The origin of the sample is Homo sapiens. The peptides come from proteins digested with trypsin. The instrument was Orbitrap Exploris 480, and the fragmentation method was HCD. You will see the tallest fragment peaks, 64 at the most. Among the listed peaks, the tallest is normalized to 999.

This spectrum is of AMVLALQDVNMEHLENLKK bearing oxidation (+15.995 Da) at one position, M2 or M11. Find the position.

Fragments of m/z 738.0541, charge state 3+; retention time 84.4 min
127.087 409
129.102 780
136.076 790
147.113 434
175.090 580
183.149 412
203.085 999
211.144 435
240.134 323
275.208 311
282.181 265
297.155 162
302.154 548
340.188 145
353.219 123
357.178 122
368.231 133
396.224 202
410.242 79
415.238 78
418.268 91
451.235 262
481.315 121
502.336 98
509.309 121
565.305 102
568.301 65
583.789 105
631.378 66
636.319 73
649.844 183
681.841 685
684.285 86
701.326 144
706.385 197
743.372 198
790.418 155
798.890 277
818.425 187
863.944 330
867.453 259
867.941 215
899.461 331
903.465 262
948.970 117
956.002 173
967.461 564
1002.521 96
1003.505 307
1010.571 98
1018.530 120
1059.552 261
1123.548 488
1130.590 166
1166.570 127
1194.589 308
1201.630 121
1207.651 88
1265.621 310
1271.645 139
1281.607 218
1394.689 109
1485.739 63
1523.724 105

Position of the modification: M11. Written out: AMVLALQDVNM[Oxidation]EHLENLKK. Fits M11, not M2: b2+ at 203.085, b3+ at 302.154 and y15++ at 899.461.

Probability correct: 0.99
Ion assignments:
203.085 b2+
129.102 y1-H2O+
175.090 a2+
302.154 b3+
147.113 y1+
899.461 y15++
863.944 y14++
275.208 y2+
798.890 y13-NH3++
743.372 y12++
956.002 y16++
1271.645 y10+
357.178 int(LQD)
502.336 y4+
1010.571 y8+
1207.651 y10-CH4SO+
415.238 b4+
636.319 y10++
631.378 y5+
1485.739 y12+